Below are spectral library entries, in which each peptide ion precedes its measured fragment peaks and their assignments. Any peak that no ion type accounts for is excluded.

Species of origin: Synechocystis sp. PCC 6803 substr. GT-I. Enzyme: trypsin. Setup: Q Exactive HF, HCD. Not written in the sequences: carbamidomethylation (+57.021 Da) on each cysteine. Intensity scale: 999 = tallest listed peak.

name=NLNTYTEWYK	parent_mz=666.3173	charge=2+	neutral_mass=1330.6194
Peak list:
129.1023; I=85 y1-18 | 130.0864; I=88 y1-17 | 136.0760; I=57 Y immonium | 147.1129; I=190 y1 | 200.1396; I=999 a2 | 211.1079; I=60 b2-17 |
216.0984; I=54 internal NT | 228.1345; I=280 b2 | 310.1760; I=109 y2 | 342.1776; I=52 b3 | 417.1763; I=31 internal TEW | 496.2558; I=164 y3 |
580.2412; I=28 internal YTEW | 625.2982; I=66 y4 | 726.3458; I=183 y5 | 990.4568; I=150 y7 | 1086.4824; I=47 y8-18 | 1087.4766; I=107 y8-17 |
1104.5004; I=348 y8
$$$$
Est. probability: 99%

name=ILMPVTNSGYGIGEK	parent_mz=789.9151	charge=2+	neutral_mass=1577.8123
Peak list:
129.1024; I=33 y1-18 | 130.0862; I=17 y1-17 | 147.1128; I=48 y1 | 169.1337; I=298 internal PV-28 | 197.1287; I=185 internal PV | 199.1808; I=533 a2 |
201.1060; I=23 internal MP-28 | 201.1238; I=14 internal VT | 227.1756; I=999 b2 | 229.1005; I=25 internal MP | 276.1553; I=13 y2 | 280.1656; I=27 internal PVT-18 |
298.1764; I=70 internal PVT | 328.1687; I=83 internal MPV | 333.1769; I=120 y3 | 340.2064; I=15 b3-18 | 358.2159; I=39 b3 | 412.2190; I=23 internal PVTN |
429.2164; I=19 internal MPVT | 446.2605; I=28 y4 | 455.2686; I=16 b4 | 499.2494; I=20 internal PVTNS | 503.2826; I=96 y5 | 602.3036; I=94 y12-18^2+ |
602.8006; I=95 y12-17^2+ | 611.3093; I=592 y12^2+ | 666.3441; I=39 y6 | 667.8243; I=18 y13-18^2+ | 668.3206; I=18 y13-17^2+ | 676.8295; I=212 y13^2+ |
723.3666; I=100 y7 | 810.3992; I=122 y8 | 907.4167; I=17 y9-17 | 924.4424; I=161 y9 | 1007.4814; I=30 y10-18 | 1008.4700; I=37 y10-17 |
1025.4904; I=555 y10 | 1124.5579; I=155 y11 | 1203.6027; I=37 y12-18 | 1204.5938; I=52 y12-17 | 1221.6117; I=898 y12 | 1352.6523; I=145 y13
$$$$
Est. probability: 99%